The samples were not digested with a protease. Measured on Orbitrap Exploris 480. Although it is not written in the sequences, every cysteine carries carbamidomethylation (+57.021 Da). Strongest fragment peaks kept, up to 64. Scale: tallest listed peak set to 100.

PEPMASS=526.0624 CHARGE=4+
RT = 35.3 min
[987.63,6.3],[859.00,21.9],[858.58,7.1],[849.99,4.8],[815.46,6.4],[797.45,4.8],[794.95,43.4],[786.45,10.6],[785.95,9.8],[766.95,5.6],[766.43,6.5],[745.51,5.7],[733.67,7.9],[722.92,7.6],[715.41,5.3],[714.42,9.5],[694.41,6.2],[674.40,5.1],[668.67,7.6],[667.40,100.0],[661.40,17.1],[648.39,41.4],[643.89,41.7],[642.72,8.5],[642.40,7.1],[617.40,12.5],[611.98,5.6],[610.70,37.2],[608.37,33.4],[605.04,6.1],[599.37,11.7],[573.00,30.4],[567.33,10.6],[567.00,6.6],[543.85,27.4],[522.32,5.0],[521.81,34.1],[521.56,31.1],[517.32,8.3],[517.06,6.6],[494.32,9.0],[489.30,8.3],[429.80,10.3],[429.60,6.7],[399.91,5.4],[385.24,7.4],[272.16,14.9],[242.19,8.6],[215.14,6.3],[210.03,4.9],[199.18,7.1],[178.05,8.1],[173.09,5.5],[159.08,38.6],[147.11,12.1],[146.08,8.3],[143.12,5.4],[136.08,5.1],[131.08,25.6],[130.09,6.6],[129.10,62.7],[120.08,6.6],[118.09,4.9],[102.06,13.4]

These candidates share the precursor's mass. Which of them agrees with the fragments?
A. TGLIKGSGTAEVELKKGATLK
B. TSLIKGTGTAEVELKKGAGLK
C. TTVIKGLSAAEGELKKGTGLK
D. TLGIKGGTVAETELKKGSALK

Best fit: A
A count of matched b and y ions gives 25 for A, 2 for B, 2 for C and 10 for D.

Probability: 99%
Explained peaks:
ion	m/z
immonium E	102.06
y1-H2O	129.10
y1-NH3	130.09
a2	131.08
y1	147.11
b2	159.08
TA internal	173.09
TL internal	215.14
y2-H2O	242.19
b3	272.16
b4	385.24
y12(3+)	429.60
y8(2+)	429.80
y5	489.30
y9(2+)	494.32
parent-H2O(4+)	521.56
parent-NH3(4+)	521.81
y10(2+)	543.85
y17(3+)	573.00
y11-H2O(2+)	599.37
y11(2+)	608.37
y18(3+)	610.70
y6	617.40
y12(2+)	643.89
y19(3+)	648.39
y20(3+)	667.40
y13(2+)	694.41
b8	714.42
y14(2+)	722.92
y15(2+)	766.43
y16-H2O(2+)	785.95
y16-NH3(2+)	786.45
y16(2+)	794.95
b9-H2O	797.45
b9	815.46
y17-H2O(2+)	849.99
y8	858.58
y17(2+)	859.00
y9	987.63